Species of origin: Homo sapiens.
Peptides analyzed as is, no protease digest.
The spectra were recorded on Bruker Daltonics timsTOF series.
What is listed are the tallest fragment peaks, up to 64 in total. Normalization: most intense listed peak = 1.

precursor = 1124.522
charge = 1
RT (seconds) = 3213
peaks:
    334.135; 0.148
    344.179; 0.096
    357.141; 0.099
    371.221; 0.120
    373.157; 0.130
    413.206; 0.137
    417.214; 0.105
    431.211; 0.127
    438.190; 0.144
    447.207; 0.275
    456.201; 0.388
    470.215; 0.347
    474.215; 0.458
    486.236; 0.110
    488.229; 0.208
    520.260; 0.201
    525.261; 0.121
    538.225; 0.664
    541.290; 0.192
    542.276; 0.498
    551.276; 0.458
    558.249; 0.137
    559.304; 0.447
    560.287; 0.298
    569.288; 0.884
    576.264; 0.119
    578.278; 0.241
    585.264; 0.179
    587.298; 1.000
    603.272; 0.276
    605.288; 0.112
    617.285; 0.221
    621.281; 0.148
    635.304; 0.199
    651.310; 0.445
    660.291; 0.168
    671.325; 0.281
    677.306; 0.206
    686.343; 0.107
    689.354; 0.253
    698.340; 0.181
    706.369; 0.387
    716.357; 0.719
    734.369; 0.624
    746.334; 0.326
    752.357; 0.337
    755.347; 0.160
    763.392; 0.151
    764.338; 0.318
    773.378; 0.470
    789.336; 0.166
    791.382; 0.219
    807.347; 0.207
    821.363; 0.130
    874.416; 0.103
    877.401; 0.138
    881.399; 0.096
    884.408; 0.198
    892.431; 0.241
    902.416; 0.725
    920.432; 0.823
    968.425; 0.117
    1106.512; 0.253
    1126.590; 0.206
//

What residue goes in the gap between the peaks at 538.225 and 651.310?
The difference is 113.085, which corresponds to leucine or isoleucine (L/I), residue mass 113.084.

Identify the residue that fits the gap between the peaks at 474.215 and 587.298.
Taking the difference yields 113.083, in agreement with leucine or isoleucine (L/I), residue mass 113.084.

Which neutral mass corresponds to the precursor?
Multiplying (m/z − 1.00728) by 1 gives a neutral mass of 1123.515 Da.

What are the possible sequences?
* GVSETIFGEW, probability 99%

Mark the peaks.
y2 334.14
int(ETI) 344.18
int(SETI) 431.21
b5-H2O 456.20
b5 474.22
y4 538.23
a6 559.30
b6-H2O 569.29
b6 587.30
y5 651.31
a7 706.37
b7-H2O 716.36
b7 734.37
y6 752.36
a8 763.39
b8-H2O 773.38
b8 791.38
y7 881.40
a9 892.43
b9-H2O 902.42
b9 920.43
y8 968.43
parent-H2O 1106.51